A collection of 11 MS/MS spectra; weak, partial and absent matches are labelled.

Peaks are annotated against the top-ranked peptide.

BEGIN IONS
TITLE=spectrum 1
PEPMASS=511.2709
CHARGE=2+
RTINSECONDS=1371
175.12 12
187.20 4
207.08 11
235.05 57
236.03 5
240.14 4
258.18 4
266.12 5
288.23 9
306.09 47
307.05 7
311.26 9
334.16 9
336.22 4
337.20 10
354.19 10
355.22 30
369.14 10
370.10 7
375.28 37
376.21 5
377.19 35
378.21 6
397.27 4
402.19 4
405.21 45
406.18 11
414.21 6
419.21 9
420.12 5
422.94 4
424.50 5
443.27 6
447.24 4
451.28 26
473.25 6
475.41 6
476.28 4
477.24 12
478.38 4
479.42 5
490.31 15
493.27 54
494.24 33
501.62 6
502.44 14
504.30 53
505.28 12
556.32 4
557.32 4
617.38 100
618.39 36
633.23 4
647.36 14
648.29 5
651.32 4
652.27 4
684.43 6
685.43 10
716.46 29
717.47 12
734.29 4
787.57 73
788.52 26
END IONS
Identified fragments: 175.12: y1+ | 288.23: y2+ | 375.28: y3+ | 504.30: y4+ | 617.38: y5+ | 716.46: y6+ | 787.57: y7+ | 235.05: b2+ | 306.09: b3+ | 405.21: b4+ | 647.36: b6+ | 734.29: b7+ | 207.08: a2+ | 490.31: a5+ | 502.44: precursor-H2O++ | 376.21: y3+ iso1 | 406.18: b4+ iso1 | 505.28: y4+ iso1 | 618.39: y5+ iso1 | 648.29: b6+ iso1 | 717.47: y6+ iso1 | 788.52: y7+ iso1
First choice: AM[Dioxidation]AVLESLR
Reliability: 90%
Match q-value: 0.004
Protein's organism: Homo sapiens

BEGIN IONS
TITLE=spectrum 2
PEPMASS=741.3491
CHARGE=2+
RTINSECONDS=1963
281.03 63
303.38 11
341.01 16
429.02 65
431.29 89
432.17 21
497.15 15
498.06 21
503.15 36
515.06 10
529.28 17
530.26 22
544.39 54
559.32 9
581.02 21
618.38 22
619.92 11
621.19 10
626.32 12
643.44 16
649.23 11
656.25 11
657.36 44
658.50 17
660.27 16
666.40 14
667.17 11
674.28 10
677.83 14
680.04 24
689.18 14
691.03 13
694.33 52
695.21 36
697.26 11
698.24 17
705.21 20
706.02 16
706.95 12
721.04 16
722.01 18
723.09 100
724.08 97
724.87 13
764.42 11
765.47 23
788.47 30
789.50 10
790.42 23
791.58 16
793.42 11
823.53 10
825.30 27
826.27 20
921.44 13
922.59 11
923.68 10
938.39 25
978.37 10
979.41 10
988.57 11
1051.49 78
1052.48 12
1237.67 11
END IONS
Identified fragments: 431.29: y4+ | 544.39: y5+ | 657.36: y6+ | 788.47: y7+ | 1237.67: y11+ | 694.33: b6+ | 825.30: b7+ | 938.39: b8+ | 1051.49: b9+ | 921.44: b8-NH3+ | 432.17: y4+ iso1 | 658.50: y6+ iso1 | 789.50: y7+ iso1 | 1052.48: b9+ iso1
First choice: M[Oxidation]PAC[Trioxidation]NIMLLGAQR
Reliability: 80%

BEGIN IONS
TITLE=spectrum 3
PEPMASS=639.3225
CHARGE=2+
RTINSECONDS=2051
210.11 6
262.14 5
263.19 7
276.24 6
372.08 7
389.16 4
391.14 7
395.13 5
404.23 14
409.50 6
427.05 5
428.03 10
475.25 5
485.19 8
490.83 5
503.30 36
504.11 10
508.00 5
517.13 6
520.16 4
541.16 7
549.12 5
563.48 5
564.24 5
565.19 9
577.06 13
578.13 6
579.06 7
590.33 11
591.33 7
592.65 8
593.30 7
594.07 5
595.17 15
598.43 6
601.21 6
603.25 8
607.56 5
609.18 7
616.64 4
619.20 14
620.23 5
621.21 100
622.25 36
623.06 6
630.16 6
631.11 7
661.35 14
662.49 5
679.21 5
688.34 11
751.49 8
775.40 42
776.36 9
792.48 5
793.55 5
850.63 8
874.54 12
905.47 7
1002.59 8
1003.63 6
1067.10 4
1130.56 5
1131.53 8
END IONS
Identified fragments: 276.24: y2+ | 389.16: y3+ | 590.33: y5+ | 661.35: y6+ | 775.40: y7+ | 874.54: y8+ | 404.23: b3+ | 688.34: b6+ | 1002.59: b9+ | 1131.53: b10+ | 475.25: a4+ | 503.30: y4+ or b4+ | 662.49: y6+ iso1 | 776.36: y7+ iso1
First choice: [Formyl]-VFEVNASNLEK
Reliability: 85%
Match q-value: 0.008
Protein's organism: Homo sapiens

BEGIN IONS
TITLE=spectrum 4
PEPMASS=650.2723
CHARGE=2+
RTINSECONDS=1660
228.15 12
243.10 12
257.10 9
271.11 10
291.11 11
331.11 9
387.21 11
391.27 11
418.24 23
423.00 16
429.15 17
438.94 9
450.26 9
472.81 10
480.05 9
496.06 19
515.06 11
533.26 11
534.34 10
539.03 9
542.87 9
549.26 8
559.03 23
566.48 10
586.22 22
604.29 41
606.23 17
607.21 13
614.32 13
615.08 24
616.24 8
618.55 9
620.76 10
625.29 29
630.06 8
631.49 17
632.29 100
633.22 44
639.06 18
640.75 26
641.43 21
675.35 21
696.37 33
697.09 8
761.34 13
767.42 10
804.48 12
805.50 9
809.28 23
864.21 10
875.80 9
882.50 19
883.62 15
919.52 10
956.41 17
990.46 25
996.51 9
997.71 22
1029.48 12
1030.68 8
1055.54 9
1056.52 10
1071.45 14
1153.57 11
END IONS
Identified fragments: 625.29: y5+ | 696.37: y6+ | 767.42: y7+ | 882.50: y8+ | 1029.48: y9+ | 271.11: b2+ | 418.24: b3+ | 533.26: b4+ | 604.29: b5+ | 675.35: b6+ | 804.48: b7+ | 919.52: b8+ | 1153.57: b10+ | 586.22: b5-H2O+ | 243.10: a2+ | 641.43: precursor-H2O++ | 1030.68: y9+ iso1
First choice: [Formyl]-EIM[Oxidation]DAAEDYAK
Reliability: 90%
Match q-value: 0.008
Protein's organism: Homo sapiens

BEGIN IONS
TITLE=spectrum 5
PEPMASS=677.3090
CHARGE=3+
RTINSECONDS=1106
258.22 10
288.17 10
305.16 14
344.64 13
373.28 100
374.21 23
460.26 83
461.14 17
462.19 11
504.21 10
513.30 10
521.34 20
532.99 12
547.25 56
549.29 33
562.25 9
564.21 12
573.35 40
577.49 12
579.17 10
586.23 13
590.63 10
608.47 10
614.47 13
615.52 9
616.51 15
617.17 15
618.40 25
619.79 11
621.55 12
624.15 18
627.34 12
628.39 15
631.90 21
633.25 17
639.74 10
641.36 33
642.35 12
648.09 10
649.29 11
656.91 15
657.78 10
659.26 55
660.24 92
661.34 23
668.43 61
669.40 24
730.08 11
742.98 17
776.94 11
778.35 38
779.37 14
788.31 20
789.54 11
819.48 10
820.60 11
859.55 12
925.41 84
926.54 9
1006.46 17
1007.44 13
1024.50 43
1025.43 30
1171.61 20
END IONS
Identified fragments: 373.28: y3+ | 547.25: y5+ | 618.40: y6+ | 778.35: y7+ | 1171.61: y10+ | 586.23: y10++ | 573.35: b5+ | 660.24: b6+ | 788.31: b7+ | 859.55: b8+ | 258.22: y2-H2O+ | 820.60: b15-H2O++ | 460.26: y4+ or b4+ | 776.94: b14-H2O++ or y14-H2O++ | 374.21: y3+ iso1 | 661.34: b6+ iso1 | 779.37: y7+ iso1
First choice: M[Oxidation]RGVLSQAM[Dioxidation]VMC[Carbamidomethyl]ASSPEK
Reliability: 35%
Close rivals: M[Oxidation]RGVLSQAMVM[Dioxidation]C[Carbamidomethyl]ASSPEK 30%; MRGVLSQAM[Dioxidation]VM[Oxidation]C[Carbamidomethyl]ASSPEK 20%
Too few site-determining ions to place the modification firmly.
Protein's organism: Homo sapiens

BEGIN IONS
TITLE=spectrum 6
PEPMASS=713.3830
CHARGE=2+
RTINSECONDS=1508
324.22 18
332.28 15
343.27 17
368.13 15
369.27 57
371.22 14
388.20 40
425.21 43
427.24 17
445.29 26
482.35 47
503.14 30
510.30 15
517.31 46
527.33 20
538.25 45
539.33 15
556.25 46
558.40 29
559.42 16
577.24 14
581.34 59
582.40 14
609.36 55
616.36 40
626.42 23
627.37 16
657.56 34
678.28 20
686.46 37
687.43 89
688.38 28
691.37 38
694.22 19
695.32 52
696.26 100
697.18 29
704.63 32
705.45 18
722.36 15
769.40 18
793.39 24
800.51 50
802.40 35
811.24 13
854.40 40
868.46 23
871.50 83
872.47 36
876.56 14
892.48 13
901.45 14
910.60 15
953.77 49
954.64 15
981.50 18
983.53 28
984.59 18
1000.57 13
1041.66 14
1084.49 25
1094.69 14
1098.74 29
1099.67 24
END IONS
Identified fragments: no assignments
First choice: none found

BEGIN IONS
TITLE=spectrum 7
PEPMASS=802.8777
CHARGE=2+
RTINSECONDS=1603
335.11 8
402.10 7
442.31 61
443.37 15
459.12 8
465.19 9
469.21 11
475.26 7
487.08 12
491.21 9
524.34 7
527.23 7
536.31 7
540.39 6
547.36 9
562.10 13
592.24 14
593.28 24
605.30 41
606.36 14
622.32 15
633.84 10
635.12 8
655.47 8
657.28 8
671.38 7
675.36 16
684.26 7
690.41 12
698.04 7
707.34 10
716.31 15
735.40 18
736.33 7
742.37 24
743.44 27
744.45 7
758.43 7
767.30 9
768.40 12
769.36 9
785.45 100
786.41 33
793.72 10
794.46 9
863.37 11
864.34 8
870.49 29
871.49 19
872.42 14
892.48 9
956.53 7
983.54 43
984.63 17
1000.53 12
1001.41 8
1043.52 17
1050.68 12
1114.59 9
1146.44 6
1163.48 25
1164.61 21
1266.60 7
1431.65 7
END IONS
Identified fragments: 442.31: y4+ | 605.30: y5+ | 742.37: y6+ | 870.49: y7+ | 983.54: y8+ | 622.32: b4+ | 735.40: b5+ | 863.37: b6+ | 1000.53: b7+ | 1163.48: b8+ | 1146.44: b8-NH3+ | 707.34: a5+ | 793.72: precursor-H2O++ | 443.37: y4+ iso1 | 606.36: y5+ iso1 | 736.33: b5+ iso1 | 864.34: b6+ iso1 | 871.49: y7+ iso1 | 984.63: y8+ iso1 | 1001.41: b7+ iso1 | 1164.61: b8+ iso1
First choice: WFC[Trioxidation]HIQHYPGIR
Reliability: 85%
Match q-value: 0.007
Protein's organism: Homo sapiens

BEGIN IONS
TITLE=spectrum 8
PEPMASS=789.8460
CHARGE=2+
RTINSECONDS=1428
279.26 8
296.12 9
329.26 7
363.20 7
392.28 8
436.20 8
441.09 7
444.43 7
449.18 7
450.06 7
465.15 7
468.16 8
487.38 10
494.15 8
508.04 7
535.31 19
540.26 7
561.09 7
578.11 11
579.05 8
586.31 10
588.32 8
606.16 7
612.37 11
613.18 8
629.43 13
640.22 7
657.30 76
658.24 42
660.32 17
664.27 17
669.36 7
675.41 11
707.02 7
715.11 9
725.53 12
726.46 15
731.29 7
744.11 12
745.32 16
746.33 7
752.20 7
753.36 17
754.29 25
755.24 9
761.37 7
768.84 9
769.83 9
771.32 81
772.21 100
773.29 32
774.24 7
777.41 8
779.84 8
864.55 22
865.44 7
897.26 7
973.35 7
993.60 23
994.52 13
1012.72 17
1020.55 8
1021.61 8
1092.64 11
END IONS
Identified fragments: no assignments
First choice: none found

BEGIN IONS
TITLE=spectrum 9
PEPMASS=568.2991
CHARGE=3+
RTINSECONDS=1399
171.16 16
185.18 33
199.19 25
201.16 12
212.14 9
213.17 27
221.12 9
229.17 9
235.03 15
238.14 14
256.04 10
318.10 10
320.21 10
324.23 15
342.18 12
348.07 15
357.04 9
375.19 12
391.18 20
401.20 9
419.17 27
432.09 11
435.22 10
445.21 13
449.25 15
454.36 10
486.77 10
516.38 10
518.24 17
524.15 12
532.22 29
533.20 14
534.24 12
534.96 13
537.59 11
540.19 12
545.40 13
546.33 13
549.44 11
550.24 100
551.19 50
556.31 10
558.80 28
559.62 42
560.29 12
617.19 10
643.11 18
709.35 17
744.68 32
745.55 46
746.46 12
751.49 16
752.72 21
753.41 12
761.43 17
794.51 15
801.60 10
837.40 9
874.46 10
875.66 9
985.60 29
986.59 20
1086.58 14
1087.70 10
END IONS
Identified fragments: 751.49: y6+ | 985.60: y8+ | 1086.58: y9+ | 643.11: y11++ | 801.60: y14++ | 199.19: b2+ | 419.17: b4+ | 518.24: b5+ | 238.14: b3-H2O+ | 401.20: b4-H2O+ | 171.16: a2+ | 534.96: y9-H2O++ or y14+++ | 986.59: y8+ iso1 | 1087.70: y9+ iso1
First choice: TPGYVVTPHTM[Dioxidation]NLLK
Reliability: 85%
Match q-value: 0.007
Protein's organism: Homo sapiens

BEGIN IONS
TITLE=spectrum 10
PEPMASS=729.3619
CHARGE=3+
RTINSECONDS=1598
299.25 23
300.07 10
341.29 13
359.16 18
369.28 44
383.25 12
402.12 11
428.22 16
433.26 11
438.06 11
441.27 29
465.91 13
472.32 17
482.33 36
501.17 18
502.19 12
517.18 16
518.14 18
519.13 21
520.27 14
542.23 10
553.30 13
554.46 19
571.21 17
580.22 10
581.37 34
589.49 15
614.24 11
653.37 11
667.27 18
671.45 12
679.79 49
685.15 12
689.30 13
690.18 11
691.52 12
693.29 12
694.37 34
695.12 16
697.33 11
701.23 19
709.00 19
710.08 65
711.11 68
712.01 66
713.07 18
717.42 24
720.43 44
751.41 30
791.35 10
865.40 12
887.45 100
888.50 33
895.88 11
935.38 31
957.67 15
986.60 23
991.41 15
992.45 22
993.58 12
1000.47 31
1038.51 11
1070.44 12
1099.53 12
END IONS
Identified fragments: 369.28: y3+ | 482.33: y4+ | 581.37: y5+ | 694.37: y6+ | 751.41: y7+ | 986.60: y18++ | 518.14: b5+ | 1000.47: b9-H2O+
First choice: TIGVM[Oxidation]TM[Dioxidation]VHGDNMGLVLPPR
Reliability: 20%
Close rivals: TIGVMTM[Dioxidation]VHGDNM[Oxidation]GLVLPPR 15%
Too few site-determining ions to place the modification firmly.

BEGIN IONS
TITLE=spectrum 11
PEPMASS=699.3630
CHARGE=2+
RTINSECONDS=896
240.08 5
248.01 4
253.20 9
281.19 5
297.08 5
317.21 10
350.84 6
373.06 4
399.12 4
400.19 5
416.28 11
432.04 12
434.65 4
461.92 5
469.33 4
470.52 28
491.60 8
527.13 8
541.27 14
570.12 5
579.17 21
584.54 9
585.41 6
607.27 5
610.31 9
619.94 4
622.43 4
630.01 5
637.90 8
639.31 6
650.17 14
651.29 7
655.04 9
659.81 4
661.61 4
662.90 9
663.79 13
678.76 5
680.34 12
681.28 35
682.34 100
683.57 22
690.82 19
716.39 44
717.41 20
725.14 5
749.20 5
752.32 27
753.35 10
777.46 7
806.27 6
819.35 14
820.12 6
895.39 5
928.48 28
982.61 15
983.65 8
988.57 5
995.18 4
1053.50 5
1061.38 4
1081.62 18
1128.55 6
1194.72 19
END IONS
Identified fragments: 317.21: y3+ | 416.28: y4+ | 579.17: y5+ | 716.39: y6+ | 928.48: y8+ | 1128.55: y10+ | 470.52: b4+ | 682.34: b6+ | 819.35: b7+ | 982.61: b8+ | 1081.62: b9+ | 541.27: b9++ | 1194.72: b10+ | 253.20: b2-NH3+ | 1053.50: a9+ | 717.41: y6+ iso1 | 983.65: b8+ iso1
First choice: LRAEPDHM[Dioxidation]VLGK
Reliability: 90%
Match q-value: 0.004
Protein's organism: Homo sapiens

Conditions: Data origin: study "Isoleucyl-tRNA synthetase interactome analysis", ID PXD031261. The material is from Homo sapiens. Sample details: strain: HEK293T; material: cells; extract: anti-Flag affinity purification eluate, in-gel tryptic digest. Digest: trypsin. Spectra were acquired by CID fragmentation; the instrument was Orbitrap Fusion Lumos. Fragment tolerance: 0.5 m/z.